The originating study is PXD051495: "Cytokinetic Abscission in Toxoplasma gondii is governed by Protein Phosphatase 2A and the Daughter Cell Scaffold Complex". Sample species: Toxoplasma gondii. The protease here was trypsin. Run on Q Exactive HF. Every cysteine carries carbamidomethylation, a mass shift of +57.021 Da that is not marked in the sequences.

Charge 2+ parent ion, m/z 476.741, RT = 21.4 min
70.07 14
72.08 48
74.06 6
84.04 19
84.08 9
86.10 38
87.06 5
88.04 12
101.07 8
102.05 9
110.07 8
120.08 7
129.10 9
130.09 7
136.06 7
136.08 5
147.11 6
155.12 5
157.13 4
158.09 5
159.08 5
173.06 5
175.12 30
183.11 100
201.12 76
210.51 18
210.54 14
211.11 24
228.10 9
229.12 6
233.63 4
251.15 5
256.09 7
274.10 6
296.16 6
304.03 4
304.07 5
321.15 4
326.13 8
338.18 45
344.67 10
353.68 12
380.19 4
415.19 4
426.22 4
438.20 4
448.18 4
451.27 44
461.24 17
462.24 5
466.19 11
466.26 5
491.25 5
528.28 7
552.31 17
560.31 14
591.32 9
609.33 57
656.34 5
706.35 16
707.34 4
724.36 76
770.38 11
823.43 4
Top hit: EVDGTLYR (secure, 99%)
Chemical formula: C41H65N11O15; Matched intensity: 62%; Cleavages seen: 7 of 7; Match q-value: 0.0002; Source protein: Apical membrane antigen AMA1 (TGME49_255260, S8GKS3); Position in protein: 104-111; Order not shown by the fragments: none
Marked peaks:
ion	m/z
immonium V	72.08
immonium T	74.06
immonium E-H2O	84.04
immonium L/I	86.10
immonium D	88.04
a1	102.05
immonium Y	136.08
y1-NH3	158.09
int(GT)	159.08
int(DG)	173.06
y1	175.12
a2	201.12
b2-H2O	211.11
b2	229.12
int(DGT-H2O)	256.09
int(DGT)	274.10
y5-H2O++	296.16
y2-NH3	321.15
b3-H2O	326.13
y2	338.18
y6-H2O++	353.68
y3	451.27
y4	552.31
y5-H2O	591.32
y5	609.33
y6-H2O	706.35
y6	724.36
y7	823.43